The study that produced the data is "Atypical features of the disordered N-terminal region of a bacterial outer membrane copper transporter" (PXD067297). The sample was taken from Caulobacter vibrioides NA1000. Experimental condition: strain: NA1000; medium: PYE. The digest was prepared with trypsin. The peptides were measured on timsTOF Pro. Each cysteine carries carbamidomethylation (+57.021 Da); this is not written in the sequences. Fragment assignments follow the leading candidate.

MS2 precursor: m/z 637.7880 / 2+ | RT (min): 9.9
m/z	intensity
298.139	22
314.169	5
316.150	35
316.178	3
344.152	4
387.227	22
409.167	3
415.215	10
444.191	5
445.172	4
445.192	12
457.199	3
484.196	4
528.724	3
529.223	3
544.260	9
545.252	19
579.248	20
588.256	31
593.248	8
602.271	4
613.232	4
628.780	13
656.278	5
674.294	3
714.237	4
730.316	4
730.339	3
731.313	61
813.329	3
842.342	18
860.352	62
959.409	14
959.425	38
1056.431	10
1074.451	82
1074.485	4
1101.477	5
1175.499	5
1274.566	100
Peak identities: 545.252 (y4); 674.294 (y5); 731.313 (y6); 860.352 (y7); 959.425 (y8); 1074.451 (y9); 1175.499 (y10); 588.256 (y10 2+); 316.150 (b3); 415.215 (b4); 544.260 (b5); 730.316 (b7); 656.278 (y5-H2O); 842.342 (y7-H2O); 1056.431 (y9-H2O); 528.724 (y9-H2O 2+); 529.223 (y9-NH3 2+); 579.248 (y10-H2O 2+); 298.139 (b3-H2O); 628.780 (precursor-H2O 2+); 1274.566 (precursor); 445.192 (internal TDVE)
Matches:
1) VTDVEGETCHK (near certain)
Mods: only the fixed ones
Calculated monoisotopic mass: 1273.5609 Da
Precursor mass error: +0.5 ppm
Share of listed intensity explained: 85%
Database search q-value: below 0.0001
Observed mass: 1273.561 Da